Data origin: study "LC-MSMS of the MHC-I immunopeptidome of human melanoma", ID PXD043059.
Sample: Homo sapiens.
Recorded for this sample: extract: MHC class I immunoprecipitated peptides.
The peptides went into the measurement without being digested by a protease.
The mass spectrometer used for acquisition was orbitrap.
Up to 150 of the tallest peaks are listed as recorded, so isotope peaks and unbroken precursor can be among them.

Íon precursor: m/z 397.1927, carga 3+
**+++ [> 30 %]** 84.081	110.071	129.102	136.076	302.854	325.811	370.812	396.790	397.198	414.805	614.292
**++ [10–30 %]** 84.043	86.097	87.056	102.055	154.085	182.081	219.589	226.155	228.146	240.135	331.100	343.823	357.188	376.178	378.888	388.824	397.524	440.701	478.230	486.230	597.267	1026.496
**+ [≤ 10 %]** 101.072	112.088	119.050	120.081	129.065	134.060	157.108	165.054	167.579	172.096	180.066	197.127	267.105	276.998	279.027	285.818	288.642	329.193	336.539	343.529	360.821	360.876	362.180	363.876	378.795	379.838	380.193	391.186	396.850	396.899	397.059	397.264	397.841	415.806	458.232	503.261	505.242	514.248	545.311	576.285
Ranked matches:
- RAEEQHEKY (0.99)
Calculated mass: 1188.5523 Da | Precursor error: +3.3 ppm | Share of listed intensity explained: 39% | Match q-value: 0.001 | Protein's organism: Homo sapiens | Measured neutral mass: 1188.556 Da | Order not fixed by the main ion series: R1-A2
Annotation:
  182.081 y1
  576.285 y4
  288.642 y4 2+
  228.146 b2
  357.188 b3
  486.230 b4
  614.292 b5
  376.178 b6 2+
  440.701 b7 2+
  597.267 b5-NH3
  329.193 a3
  391.186 parent-H2O 3+
  84.043 Imm-E-H2O
  84.081 Imm-K-NH3
  101.072 Imm-Q
  102.055 Imm-E
  110.071 Imm-H
  112.088 Imm-R-NH3
  136.076 Imm-Y